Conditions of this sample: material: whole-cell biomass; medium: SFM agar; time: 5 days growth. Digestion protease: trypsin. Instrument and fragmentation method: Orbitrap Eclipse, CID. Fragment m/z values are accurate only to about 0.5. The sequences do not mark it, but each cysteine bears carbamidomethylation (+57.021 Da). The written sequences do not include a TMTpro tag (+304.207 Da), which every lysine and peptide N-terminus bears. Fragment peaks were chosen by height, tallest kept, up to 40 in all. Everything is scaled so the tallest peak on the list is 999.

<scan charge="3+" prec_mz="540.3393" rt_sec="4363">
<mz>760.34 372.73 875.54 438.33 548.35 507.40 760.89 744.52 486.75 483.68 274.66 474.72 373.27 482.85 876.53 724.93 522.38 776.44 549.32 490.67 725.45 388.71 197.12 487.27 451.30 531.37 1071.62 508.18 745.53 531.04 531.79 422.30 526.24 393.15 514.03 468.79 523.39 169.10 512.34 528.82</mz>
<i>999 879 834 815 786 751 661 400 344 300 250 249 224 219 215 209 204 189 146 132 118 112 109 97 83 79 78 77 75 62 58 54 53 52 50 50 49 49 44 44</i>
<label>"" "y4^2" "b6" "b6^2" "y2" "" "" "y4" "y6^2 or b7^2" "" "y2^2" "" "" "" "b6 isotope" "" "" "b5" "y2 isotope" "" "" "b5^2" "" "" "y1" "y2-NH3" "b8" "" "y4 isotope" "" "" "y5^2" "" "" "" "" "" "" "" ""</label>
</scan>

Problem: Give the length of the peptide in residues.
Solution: 10 residues long.

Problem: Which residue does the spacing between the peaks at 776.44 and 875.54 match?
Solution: The distance between the peaks is 99.10, which fits the residue mass of valine (V), 99.07.

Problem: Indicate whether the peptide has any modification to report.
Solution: Modifications to report: none.

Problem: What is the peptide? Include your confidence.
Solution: TAGLEVPVPK (very high)